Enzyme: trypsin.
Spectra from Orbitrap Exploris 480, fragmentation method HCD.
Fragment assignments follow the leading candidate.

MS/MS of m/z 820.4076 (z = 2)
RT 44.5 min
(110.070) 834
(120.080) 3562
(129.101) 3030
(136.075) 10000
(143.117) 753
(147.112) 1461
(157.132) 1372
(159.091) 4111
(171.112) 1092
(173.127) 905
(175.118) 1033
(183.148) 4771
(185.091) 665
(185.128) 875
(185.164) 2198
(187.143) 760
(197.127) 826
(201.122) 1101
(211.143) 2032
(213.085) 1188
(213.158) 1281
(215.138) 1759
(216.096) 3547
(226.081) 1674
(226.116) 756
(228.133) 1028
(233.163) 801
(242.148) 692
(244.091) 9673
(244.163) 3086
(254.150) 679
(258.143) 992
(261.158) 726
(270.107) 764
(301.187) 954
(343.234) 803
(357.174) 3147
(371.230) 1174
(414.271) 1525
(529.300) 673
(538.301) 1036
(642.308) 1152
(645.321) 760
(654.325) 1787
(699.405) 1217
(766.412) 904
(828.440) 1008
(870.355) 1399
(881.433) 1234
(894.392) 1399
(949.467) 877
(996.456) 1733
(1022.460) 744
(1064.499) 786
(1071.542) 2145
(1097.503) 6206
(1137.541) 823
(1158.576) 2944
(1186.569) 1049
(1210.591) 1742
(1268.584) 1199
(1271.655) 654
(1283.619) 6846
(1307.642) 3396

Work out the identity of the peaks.
ion	m/z
b2	244.091
y12	1283.619
W immonium	159.091
a2	216.096
b3	357.174
y2	244.163
y1-H2O	129.101
y10	1071.542
b2-H2O	226.081
y4	414.271
y1	147.112
y7	699.405
y12²⁺	642.308
y11	1186.569
y8	828.440
y3	301.187
int PDG	270.107
y5	529.300

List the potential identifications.
NEIPDGWEGLDIGPK
Confidence in the match: very likely

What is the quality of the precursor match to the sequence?
Calculated m/z 820.4018 implies an error of +7.1 ppm.

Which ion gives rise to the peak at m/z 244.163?
What appears at m/z 244.163 is y2, namely the last 2 residues (PK), charge 1+.

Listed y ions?
y1, y2, y3, y4, y5, y7, y8, y10, y11 and y12.

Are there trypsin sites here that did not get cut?
Missed sites: 0.